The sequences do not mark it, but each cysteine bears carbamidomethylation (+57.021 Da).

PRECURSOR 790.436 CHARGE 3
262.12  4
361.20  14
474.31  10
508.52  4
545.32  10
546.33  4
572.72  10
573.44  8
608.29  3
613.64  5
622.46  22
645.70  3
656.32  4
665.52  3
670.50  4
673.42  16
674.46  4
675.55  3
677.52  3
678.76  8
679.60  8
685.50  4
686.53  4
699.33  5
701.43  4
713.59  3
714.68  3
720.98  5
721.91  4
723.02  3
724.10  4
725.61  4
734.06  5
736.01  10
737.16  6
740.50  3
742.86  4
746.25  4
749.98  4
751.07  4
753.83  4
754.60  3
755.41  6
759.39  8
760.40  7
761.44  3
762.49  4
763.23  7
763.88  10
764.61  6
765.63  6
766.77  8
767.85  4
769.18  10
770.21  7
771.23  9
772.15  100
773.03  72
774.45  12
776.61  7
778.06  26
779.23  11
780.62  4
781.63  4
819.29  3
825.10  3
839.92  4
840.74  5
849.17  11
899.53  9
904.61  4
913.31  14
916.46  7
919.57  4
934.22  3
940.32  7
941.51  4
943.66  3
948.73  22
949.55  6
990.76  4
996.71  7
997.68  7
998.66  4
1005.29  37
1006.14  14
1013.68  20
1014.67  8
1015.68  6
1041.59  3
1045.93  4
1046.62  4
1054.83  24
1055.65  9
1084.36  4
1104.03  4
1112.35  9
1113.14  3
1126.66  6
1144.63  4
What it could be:
#1 CDKVWNIVEVLNILQALVDK, 0.99
Modifications: only the fixed ones
Backbone bonds with an ion: 11 of 19
Protein: Eukaryotic translation initiation factor 3 subunit L (CHLRE_17g697450v5, A0A2K3CNQ0)
Position in protein: 156-175
Measured neutral mass: 2368.286 Da
Stretches of unproven order: C1-I7, V8-E9
Identified fragments:
- y2, 262.12
- y3, 361.20
- y4, 474.31
- y5, 545.32
- y5 13C, 546.33
- b9 2+, 572.72
- b10 2+, 622.46
- y6, 673.42
- y6 13C, 674.46
- b11 2+, 678.76
- b12 2+, 736.01
- b14 2+, 849.17
- y8, 899.53
- b15 2+, 913.31
- b7, 916.46
- b16 2+, 948.73
- b17 2+, 1005.29
- y9, 1013.68
- y9 13C, 1014.67
- b18 2+, 1054.83
- b19 2+, 1112.35
- y10, 1126.66
- b9, 1144.63

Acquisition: The sample under study is from Chlamydomonas reinhardtii. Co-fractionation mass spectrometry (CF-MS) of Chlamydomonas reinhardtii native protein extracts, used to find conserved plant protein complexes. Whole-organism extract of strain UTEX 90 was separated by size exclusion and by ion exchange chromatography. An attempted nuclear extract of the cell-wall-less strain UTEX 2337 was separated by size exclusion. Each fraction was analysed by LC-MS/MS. The sample: run type: fraction series; strain: UTEX 2337 (cell wall-less); material: whole cells; extract: nuclear extract (CelLytic PN kit); method: size exclusion fractionation (BioSep-SEC-s4000), Orbitrap Fusion; fraction: 27. The enzyme used for digestion was trypsin. Fragment m/z values are accurate only to about 0.5.